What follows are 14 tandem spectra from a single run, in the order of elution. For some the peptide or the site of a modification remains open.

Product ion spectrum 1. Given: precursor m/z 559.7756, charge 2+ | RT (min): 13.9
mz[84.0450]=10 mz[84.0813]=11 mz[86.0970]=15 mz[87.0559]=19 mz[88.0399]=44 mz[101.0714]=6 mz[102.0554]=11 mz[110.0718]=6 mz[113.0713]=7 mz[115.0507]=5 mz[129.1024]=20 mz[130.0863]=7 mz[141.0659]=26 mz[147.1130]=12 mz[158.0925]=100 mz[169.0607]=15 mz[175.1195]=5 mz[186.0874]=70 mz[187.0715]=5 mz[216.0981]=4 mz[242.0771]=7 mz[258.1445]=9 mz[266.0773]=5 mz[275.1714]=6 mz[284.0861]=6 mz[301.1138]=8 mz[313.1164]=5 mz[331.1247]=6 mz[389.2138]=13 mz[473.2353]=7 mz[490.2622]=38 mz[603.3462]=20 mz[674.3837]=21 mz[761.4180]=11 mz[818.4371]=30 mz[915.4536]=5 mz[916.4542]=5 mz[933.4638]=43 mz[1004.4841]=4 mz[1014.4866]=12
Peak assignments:
84.0450  Imm-Q-NH3
84.0813  Imm-K-NH3
86.0970  Imm-L/I
87.0559  a1
88.0399  Imm-D
101.0714  Imm-Q
129.1024  y1-H2O
130.0863  y1-NH3
147.1130  y1
158.0925  a2
169.0607  b2-NH3
186.0874  b2
187.0715  int. AD
216.0981  int. TN
258.1445  y2-NH3
275.1714  y2
284.0861  b3-NH3
301.1138  b3
331.1247  int. ADGS
389.2138  y3
473.2353  y4-NH3
490.2622  y4
603.3462  y5
674.3837  y6
761.4180  y7
818.4371  y8
915.4536  y9-H2O
916.4542  y9-H2O+i
933.4638  y9
Assignment: NADGSAITNQK
Confidence: firm
Elemental formula: C44H75N15O19; Monoisotopic mass: 1117.5364 Da; Mass error: +0.3 ppm; Matched intensity: 86%; Cleavages seen: 9 of 10; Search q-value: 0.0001; Species: Giardia intestinalis

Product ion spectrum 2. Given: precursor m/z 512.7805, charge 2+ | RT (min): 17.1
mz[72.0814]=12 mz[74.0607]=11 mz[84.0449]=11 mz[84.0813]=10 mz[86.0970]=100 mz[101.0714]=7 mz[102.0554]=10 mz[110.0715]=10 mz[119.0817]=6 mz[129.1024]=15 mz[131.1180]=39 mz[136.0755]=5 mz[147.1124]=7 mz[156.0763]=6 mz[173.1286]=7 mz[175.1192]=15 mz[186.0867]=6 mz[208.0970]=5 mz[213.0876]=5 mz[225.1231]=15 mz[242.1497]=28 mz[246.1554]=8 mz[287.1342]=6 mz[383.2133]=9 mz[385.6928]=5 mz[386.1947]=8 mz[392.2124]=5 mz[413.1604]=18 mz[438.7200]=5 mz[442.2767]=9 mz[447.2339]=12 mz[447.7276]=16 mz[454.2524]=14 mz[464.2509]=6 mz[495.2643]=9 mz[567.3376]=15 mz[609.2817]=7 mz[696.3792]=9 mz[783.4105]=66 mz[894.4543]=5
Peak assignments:
84.0449  Imm-E-H2O
86.0970  Imm-L/I
101.0714  Imm-Q
102.0554  Imm-E
110.0715  Imm-H
175.1192  y1
225.1231  b2-NH3
242.1497  b2
246.1554  y2
383.2133  y3
392.2124  y7(2+)
447.2339  y8-H2O(2+)
447.7276  y8-NH3(2+)
454.2524  y4
567.3376  y5
696.3792  y6
783.4105  y7
Assignment: LQSELAHAR
Confidence: firm
Elemental formula: C43H73N15O14; Monoisotopic mass: 1023.5461 Da; Mass error: +0.3 ppm; Matched intensity: 63%; Cleavages seen: 7 of 8; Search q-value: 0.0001; Species: Giardia intestinalis

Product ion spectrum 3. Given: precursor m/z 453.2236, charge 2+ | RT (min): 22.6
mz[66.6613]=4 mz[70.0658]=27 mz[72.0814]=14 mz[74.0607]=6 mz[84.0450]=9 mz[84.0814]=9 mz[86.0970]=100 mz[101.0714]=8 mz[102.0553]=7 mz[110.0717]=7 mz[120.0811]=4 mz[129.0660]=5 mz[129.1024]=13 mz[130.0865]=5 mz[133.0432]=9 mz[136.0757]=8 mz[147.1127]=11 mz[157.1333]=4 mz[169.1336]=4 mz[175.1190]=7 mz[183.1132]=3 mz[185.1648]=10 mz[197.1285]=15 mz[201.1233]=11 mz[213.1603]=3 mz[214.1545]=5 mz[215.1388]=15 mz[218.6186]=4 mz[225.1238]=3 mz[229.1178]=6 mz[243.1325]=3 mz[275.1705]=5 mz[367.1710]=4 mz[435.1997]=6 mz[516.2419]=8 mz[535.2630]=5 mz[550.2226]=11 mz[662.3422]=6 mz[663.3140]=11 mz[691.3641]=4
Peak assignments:
84.0450  Imm-E-H2O
84.0814  Imm-K-NH3
86.0970  Imm-L/I
101.0714  Imm-Q
102.0553  a1
129.1024  y1-H2O
130.0865  y1-NH3
133.0432  Imm-C(cam)
147.1127  y1
201.1233  int. LD-CO
215.1388  a2
225.1238  b2-H2O
229.1178  int. LD
243.1325  b2
275.1705  y2
435.1997  y3
550.2226  y4
663.3140  y5
Assignment: EILDC(cam)QK
Confidence: firm
Elemental formula: C37H64N10O14S; Monoisotopic mass: 904.4324 Da; Mass error: +0.3 ppm; Matched intensity: 61%; Cleavages seen: 5 of 6; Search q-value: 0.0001; Species: Giardia intestinalis

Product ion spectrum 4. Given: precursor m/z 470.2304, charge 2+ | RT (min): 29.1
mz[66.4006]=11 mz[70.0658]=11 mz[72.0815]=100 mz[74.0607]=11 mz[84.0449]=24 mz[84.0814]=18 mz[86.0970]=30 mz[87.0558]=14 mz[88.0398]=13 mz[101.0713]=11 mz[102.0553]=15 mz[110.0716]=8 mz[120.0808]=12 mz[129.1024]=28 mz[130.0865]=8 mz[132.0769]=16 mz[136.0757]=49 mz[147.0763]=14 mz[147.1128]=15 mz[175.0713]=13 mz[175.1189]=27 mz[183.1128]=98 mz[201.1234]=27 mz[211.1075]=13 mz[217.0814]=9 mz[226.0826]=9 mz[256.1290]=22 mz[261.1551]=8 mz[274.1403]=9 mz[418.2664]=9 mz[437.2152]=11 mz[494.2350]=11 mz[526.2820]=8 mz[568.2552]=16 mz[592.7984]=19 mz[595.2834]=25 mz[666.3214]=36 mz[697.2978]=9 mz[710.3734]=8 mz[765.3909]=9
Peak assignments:
72.0815  Imm-V
84.0449  Imm-E-H2O
101.0713  Imm-Q
102.0553  Imm-E
136.0757  Imm-Y
147.0763  a2
175.0713  b2
175.1189  y1
256.1290  b3-H2O
274.1403  b3
595.2834  y4
666.3214  y5
765.3909  y6
Assignment: SSVAYEQR
Confidence: tentative
Other possibilities: SVSAYEQR [speculative]

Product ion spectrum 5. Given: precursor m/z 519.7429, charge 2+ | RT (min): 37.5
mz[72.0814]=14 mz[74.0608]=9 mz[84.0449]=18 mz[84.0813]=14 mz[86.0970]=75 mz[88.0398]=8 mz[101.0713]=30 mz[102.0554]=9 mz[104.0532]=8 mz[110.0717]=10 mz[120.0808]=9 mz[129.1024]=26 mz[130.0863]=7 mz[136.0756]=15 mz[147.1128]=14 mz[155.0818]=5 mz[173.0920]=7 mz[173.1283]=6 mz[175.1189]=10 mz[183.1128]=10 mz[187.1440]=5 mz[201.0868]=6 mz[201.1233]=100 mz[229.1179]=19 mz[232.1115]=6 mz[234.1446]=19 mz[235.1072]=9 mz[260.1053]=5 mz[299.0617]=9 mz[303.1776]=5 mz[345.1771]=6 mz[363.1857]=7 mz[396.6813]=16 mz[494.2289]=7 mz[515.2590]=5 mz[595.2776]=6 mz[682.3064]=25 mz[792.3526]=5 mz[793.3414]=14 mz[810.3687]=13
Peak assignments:
74.0608  Imm-T
84.0449  Imm-E-H2O
84.0813  Imm-K-NH3
86.0970  Imm-L/I
88.0398  a1
101.0713  Imm-Q
102.0554  Imm-E
104.0532  Imm-M
129.1024  y1-H2O
130.0863  y1-NH3
147.1128  y1
201.1233  a2
229.1179  b2
234.1446  y2
345.1771  y3-H2O
363.1857  y3
396.6813  y7-H2O(2+)
494.2289  y4
595.2776  y5
682.3064  y6
792.3526  y7-H2O
793.3414  y7-NH3
810.3687  y7
Assignment: DLQSTMESK
Confidence: firm
Elemental formula: C41H71N11O18S; Monoisotopic mass: 1037.4699 Da; Mass error: +1.3 ppm; Matched intensity: 77%; Cleavages seen: 7 of 8; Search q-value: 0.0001; Species: Giardia intestinalis

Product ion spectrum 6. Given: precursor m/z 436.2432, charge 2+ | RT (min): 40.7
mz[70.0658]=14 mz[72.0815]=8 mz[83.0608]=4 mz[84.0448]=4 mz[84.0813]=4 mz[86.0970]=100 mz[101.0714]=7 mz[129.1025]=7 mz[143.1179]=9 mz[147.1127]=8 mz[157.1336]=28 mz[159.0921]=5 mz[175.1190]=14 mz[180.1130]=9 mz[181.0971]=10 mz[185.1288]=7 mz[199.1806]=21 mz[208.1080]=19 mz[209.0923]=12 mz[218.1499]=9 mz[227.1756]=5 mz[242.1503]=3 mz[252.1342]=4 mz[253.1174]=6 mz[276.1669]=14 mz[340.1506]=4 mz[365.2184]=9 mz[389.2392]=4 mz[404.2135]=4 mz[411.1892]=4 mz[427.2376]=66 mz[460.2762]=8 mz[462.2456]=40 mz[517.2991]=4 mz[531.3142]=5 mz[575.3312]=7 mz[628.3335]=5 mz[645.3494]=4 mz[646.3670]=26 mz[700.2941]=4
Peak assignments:
70.0658  Imm-P
84.0448  Imm-Q-NH3
86.0970  Imm-L/I
101.0714  a1
157.1336  int. AI-CO
159.0921  Imm-W
175.1190  y1
185.1288  int. AI
208.1080  b2-H2O
209.0923  b2-NH3
276.1669  y2
427.2376  p-H2O(2+)
462.2456  y3
575.3312  y4
646.3670  y5
Assignment: QPAIWTR
Confidence: firm
Elemental formula: C40H62N12O10; Monoisotopic mass: 870.4712 Da; Mass error: +0.8 ppm; Matched intensity: 69%; Cleavages seen: 5 of 6; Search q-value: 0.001; Species: Giardia intestinalis

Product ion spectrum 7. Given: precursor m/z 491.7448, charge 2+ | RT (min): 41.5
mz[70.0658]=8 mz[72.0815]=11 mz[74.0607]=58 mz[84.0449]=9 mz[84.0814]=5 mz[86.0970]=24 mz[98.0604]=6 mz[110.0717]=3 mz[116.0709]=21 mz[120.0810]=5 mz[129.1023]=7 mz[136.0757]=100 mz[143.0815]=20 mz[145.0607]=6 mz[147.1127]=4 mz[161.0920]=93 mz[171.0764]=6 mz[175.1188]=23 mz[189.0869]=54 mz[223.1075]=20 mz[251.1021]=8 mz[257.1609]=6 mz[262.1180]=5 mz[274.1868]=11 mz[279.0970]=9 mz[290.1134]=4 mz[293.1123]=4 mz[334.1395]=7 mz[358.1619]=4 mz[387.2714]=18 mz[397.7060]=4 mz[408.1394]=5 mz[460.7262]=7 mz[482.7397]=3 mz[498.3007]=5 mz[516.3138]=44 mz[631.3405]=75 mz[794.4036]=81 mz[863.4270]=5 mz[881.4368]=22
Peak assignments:
72.0815  Imm-V
74.0607  a1
84.0449  Imm-E-H2O
86.0970  Imm-L/I
136.0757  Imm-Y
161.0920  a2
171.0764  b2-H2O
175.1188  y1
189.0869  b2
223.1075  int. SY-CO
251.1021  int. SY
257.1609  y2-NH3
274.1868  y2
279.0970  int. YD
334.1395  b3-H2O
358.1619  int. DEI
387.2714  y3
397.7060  y6(2+)
408.1394  int. YDE
482.7397  p-H2O(2+)
498.3007  y4-H2O
516.3138  y4
631.3405  y5
794.4036  y6
863.4270  y7-H2O
881.4368  y7
Assignment: TSYDEIVR
Confidence: firm
Elemental formula: C42H67N11O16; Monoisotopic mass: 981.4767 Da; Mass error: -1.7 ppm; Matched intensity: 87%; Cleavages seen: 7 of 7; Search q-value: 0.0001; Species: Giardia intestinalis

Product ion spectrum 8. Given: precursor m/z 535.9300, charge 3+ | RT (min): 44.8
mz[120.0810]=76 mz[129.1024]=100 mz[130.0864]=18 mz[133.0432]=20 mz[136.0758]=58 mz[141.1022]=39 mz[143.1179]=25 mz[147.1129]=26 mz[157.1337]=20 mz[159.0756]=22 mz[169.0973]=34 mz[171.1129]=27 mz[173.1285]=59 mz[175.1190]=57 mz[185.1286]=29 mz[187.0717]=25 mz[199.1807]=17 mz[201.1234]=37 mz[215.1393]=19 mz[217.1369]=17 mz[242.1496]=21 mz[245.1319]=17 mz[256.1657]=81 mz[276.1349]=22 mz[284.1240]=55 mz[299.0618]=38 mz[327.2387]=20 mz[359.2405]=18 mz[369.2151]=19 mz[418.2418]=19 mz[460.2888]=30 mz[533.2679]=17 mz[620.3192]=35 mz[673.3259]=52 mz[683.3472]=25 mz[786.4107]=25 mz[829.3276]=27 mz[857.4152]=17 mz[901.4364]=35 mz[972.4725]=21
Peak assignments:
133.0432  Imm-C(cam)
175.1190  y1
359.2405  y3
460.2888  y4
620.3192  y5
Assignment: KVEELEEEC(cam)TALR
Confidence: good
Elemental formula: C66H112N18O26S; Monoisotopic mass: 1604.7716 Da; Mass error: -2.1 ppm; Matched intensity: 12%; Cleavages seen: 4 of 12; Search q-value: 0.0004; Species: Giardia intestinalis

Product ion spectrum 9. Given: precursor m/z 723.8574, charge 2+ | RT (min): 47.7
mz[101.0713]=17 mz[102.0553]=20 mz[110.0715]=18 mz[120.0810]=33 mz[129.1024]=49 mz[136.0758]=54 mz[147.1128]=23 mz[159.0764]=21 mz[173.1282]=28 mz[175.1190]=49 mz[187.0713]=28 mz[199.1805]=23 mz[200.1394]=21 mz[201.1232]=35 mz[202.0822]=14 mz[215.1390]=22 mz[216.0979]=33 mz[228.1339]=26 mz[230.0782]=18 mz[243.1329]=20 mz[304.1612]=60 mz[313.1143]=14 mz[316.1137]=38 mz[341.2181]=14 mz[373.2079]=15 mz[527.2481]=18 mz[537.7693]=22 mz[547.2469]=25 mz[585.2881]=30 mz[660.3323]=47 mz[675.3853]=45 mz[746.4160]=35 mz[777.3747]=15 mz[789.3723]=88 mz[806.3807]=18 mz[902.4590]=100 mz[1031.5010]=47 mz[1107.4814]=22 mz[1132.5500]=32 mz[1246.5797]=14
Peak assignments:
101.0713  Imm-Q
102.0553  Imm-E
173.1282  a2
175.1190  y1
201.1232  b2
202.0822  int. SN
215.1390  int. EI-CO
216.0979  int. NT
243.1329  int. EI
304.1612  y2
527.2481  b5-H2O
547.2469  y4
660.3323  y5
789.3723  y6
902.4590  y7
1031.5010  y8
1132.5500  y9
1246.5797  y10
Assignment: LSNTEIELQDER
Confidence: firm
Elemental formula: C59H99N17O25; Monoisotopic mass: 1445.6998 Da; Mass error: +0.3 ppm; Matched intensity: 53%; Cleavages seen: 9 of 11; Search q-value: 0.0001; Species: Giardia intestinalis

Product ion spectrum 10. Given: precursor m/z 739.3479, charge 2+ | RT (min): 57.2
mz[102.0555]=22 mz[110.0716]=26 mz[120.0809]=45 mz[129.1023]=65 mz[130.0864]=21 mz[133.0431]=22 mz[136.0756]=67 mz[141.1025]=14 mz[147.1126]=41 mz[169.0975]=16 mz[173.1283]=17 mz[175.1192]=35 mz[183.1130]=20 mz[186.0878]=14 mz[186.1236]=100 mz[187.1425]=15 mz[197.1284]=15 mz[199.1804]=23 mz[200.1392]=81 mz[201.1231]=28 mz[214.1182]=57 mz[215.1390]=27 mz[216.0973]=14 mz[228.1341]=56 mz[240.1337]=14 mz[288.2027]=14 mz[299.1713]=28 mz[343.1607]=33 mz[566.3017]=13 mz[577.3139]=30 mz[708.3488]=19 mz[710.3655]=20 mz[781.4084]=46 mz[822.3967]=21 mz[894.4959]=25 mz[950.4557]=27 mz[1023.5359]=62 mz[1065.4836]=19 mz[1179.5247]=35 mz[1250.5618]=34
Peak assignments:
175.1192  y1
200.1392  a2
228.1341  b2
299.1713  b3
577.3139  y5
708.3488  y6
822.3967  y7
950.4557  y8
1065.4836  y9
1179.5247  y10
1250.5618  y11
Assignment: NLANDQNMGTLMR
Confidence: firm
Elemental formula: C58H100N20O21S2; Monoisotopic mass: 1476.6813 Da; Mass error: -0.1 ppm; Matched intensity: 30%; Cleavages seen: 8 of 12; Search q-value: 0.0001; Species: Giardia intestinalis

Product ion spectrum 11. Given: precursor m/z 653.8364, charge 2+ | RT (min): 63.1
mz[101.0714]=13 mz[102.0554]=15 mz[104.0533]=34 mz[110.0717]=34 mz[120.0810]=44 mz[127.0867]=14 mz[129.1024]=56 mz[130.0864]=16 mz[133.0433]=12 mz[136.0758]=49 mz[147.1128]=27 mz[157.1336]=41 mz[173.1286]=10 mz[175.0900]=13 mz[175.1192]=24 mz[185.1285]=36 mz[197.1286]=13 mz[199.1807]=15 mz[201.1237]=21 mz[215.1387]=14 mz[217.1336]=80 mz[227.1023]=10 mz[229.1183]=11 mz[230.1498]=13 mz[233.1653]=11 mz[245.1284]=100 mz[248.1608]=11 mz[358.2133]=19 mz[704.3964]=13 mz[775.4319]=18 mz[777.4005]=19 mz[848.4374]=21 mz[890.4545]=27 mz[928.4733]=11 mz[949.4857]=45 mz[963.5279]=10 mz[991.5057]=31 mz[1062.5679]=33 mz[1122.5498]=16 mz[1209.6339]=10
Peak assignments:
102.0554  Imm-E
104.0533  Imm-M
157.1336  a2
175.1192  y1
185.1285  b2
358.2133  y3-NH3
704.3964  y6
775.4319  y7
890.4545  y8
991.5057  y9
1122.5498  y10
Assignment: ALMTDATVESLR
Confidence: firm
Elemental formula: C54H95N15O20S; Monoisotopic mass: 1305.6599 Da; Mass error: -1.2 ppm; Matched intensity: 27%; Cleavages seen: 6 of 11; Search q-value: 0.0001; Species: Giardia intestinalis

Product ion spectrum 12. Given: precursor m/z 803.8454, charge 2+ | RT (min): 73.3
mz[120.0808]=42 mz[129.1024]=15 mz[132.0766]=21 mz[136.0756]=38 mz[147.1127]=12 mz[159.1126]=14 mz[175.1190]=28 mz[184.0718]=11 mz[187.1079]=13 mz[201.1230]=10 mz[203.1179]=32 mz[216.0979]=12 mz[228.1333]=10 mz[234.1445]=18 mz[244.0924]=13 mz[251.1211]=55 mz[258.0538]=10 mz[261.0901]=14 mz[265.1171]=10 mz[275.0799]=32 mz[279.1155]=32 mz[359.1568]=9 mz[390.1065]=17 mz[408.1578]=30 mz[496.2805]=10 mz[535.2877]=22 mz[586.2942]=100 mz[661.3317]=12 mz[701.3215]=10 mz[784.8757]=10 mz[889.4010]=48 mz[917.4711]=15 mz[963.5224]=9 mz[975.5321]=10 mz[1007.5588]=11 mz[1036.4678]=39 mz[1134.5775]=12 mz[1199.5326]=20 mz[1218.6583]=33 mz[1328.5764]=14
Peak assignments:
120.0808  Imm-F
136.0756  Imm-Y
175.1190  y1
244.0924  int. GAD
251.1211  a2
261.0901  int. ME
279.1155  b2
408.1578  b3
586.2942  y6
701.3215  y7
889.4010  y9
1036.4678  y10
1199.5326  y11
1328.5764  y12
Assignment: FMEYFSTDPAGADR
Confidence: firm
Elemental formula: C71H99N17O24S; Monoisotopic mass: 1605.6770 Da; Mass error: -0.4 ppm; Matched intensity: 55%; Cleavages seen: 7 of 13; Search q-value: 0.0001; Species: Giardia intestinalis

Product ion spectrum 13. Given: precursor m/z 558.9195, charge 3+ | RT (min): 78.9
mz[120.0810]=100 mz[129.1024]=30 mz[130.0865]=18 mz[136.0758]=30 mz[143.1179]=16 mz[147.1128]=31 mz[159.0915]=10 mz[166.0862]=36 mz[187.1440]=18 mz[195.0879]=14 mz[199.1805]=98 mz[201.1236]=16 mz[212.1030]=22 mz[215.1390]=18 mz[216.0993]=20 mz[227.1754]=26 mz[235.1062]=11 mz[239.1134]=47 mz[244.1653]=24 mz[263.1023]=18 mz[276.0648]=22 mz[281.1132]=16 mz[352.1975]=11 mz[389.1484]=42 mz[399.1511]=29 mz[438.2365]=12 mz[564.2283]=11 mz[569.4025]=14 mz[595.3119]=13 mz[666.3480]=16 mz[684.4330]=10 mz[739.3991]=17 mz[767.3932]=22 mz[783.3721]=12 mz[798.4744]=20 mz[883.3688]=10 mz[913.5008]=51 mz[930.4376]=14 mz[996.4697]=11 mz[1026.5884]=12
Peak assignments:
120.0810  Imm-F
129.1024  y1-H2O
130.0865  y1-NH3
136.0758  Imm-Y
147.1128  y1
438.2365  y3
783.3721  y6
930.4376  y7
Assignment: DSNQNSVFDMVYQK
Confidence: good
Elemental formula: C71H107N19O26S; Monoisotopic mass: 1673.7355 Da; Mass error: +0.7 ppm; Matched intensity: 25%; Cleavages seen: 4 of 13; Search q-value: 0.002; Species: Giardia intestinalis

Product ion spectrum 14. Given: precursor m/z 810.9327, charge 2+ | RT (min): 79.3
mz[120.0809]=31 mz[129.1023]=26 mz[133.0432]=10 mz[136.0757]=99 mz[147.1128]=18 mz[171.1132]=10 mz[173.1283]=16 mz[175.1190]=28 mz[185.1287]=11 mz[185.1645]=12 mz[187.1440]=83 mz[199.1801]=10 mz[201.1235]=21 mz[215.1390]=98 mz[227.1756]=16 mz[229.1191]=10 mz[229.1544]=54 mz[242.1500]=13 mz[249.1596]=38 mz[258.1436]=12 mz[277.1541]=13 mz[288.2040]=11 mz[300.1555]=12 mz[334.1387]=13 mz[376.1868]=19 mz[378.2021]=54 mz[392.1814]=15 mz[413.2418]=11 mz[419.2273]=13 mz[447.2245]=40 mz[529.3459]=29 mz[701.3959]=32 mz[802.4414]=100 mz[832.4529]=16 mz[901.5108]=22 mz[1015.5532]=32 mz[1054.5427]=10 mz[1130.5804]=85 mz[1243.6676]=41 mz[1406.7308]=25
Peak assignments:
136.0757  Imm-Y
173.1283  int. VT-CO
175.1190  y1
187.1440  a2
199.1801  int. IL-CO
201.1235  int. VT
215.1390  b2
227.1756  int. IL
229.1191  int. ID
242.1500  int. QI
249.1596  int. LY-CO
258.1436  int. VTG
277.1541  int. LY
288.2040  y2
378.2021  b3
392.1814  int. YID
529.3459  y4
701.3959  y6
802.4414  y7
901.5108  y8
1015.5532  y9
1130.5804  y10
1243.6676  y11
1406.7308  y12
Assignment: TLYIDNVTGDQILR
Confidence: firm
Elemental formula: C71H117N19O24; Monoisotopic mass: 1619.8519 Da; Mass error: -0.6 ppm; Matched intensity: 75%; Cleavages seen: 10 of 13; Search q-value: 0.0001; Species: Giardia intestinalis

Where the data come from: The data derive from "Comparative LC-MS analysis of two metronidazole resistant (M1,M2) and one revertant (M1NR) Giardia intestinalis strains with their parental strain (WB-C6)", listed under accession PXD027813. The biological source of the sample is Giardia lamblia ATCC 50803. The sample: material: trophozoite cells; medium: TYI-S-33; strain: WB-C6; genotype: parental, metronidazole sensitive. The protease used was trypsin. Instrument used: Q Exactive Plus. Fragmentation used: HCD.